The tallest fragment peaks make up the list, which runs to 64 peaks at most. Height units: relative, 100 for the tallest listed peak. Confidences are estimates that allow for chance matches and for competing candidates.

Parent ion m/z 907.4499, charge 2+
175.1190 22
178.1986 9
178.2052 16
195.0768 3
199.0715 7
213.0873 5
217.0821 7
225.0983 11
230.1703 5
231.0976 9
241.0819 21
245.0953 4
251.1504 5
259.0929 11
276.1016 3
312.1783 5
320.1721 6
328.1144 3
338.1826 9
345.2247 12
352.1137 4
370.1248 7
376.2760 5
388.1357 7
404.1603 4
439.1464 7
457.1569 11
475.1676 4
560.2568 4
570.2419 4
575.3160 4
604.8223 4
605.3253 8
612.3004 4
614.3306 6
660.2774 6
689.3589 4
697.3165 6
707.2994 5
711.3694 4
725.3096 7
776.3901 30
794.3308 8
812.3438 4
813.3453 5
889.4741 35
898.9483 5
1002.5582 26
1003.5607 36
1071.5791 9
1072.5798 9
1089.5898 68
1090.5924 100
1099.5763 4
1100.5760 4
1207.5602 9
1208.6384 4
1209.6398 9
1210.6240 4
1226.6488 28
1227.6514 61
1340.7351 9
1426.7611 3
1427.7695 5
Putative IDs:
#1 EEESLHSIISNTEAVR (confidence 99%)
Modified residues: none | Theoretical neutral mass: 1812.8854 Da | Matched intensity: 54% | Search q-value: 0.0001 | Protein match: Heat shock protein 75 kDa, mitochondrial (Trap1, Q9CQN1) | Protein positions: 69-84 | Order not shown by the fragments: T12-E13, A14-V15
Identified fragments: 175.12 [y1], 345.22 [y3], 575.32 [y5], 689.36 [y6], 776.39 [y7], 889.47 [y8], 1002.56 [y9], 1089.59 [y10], 1226.65 [y11], 1426.76 [y13], 259.09 [b2], 388.14 [b3], 475.17 [b4], 725.31 [b6], 812.34 [b7], 1071.58 [y10-18], 1208.64 [y11-18], 604.82 [y11-18^2], 241.08 [b2-18], 370.12 [b3-18], 457.16 [b4-18], 570.24 [b5-18], 707.30 [b6-18], 794.33 [b7-18], 231.10 [a2], 697.32 [a6], 199.07 [internal ES-18], 217.08 [internal ES], 225.10 [internal HS], 251.15 [internal LH], 320.17 [internal SLH-18], 338.18 [internal SLH], 1072.58 [y10-18+i], 1427.77 [y13+i]

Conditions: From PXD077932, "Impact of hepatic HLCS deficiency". Sample organism: Mus musculus. Experimental condition: run type: fraction series; material: liver; genotype: Hlcs floxed; time: 24 h fasted; tmt mix: eGFP-injected control and iCre-injected Hlcs liver knockout; fraction: 1. Digestion protease: trypsin. These are HCD spectra acquired on Orbitrap Fusion Lumos.